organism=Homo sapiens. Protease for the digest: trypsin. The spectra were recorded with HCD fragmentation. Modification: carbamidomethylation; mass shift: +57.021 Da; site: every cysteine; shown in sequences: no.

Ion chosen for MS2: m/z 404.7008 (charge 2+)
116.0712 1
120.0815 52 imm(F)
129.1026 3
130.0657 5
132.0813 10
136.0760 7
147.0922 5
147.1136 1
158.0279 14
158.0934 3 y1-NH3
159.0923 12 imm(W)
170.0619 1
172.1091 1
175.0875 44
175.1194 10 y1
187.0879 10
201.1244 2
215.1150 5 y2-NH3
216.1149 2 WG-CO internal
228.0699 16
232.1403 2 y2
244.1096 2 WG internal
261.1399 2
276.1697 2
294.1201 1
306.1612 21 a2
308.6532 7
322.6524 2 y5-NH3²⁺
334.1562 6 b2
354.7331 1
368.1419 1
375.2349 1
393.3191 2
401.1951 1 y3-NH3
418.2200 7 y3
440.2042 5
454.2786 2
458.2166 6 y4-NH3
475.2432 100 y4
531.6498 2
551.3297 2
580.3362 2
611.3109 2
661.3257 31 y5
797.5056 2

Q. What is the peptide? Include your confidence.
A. FWGWGR (confident)

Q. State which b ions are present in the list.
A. b2.